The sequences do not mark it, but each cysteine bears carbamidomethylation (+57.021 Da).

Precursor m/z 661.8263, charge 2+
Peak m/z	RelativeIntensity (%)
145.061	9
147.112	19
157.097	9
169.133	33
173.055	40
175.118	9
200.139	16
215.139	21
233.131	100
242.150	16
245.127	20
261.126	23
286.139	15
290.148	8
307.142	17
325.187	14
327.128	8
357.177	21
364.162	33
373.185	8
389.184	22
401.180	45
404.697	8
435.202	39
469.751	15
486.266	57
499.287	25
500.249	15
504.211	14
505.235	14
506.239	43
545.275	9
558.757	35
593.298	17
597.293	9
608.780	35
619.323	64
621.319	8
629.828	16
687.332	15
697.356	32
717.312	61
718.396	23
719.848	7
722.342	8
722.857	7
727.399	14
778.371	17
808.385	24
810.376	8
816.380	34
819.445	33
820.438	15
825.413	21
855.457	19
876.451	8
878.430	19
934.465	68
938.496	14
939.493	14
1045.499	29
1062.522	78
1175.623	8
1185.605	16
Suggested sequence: M[Oxidation]LQDTVLAAGCK, very high, 99%
Modifications: oxidation on M1
Molecular formula: C54H95N15O19S2
Monoisotopic mass: 1321.6370 Da
Mass error: +0.8 ppm
Bond coverage: 10 of 11
Protein match: DNA-directed RNA polymerase III subunit RPC5 (POLR3E, Q9NVU0)
Neutral mass: 1321.638 Da
Order not shown by the fragments: M1-L2
Fragment assignments: 147.112 (y1+), 233.131 (a2+), 242.150 (internal-LQ), 261.126 (b2+), 307.142 (y2+), 325.187 (b3-CH4SO+), 357.177 (internal-LQD), 364.162 (y3+), 389.184 (b3+), 435.202 (y4+), 504.211 (b4+), 506.239 (y5+), 619.323 (y6+), 629.828 (precursor-CH4SO++), 718.396 (y7+), 819.445 (y8+), 934.465 (y9+), 1045.499 (y10-NH3+), 1062.522 (y10+)

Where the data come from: Organism: Homo sapiens. Recorded for this sample: strain: NB4; material: cells; medium: RPMI-1640; method: label-free nanoLC-MS/MS, Q Exactive, Top10 HCD. The digestion used trypsin. Tandem mass spectra were obtained by HCD.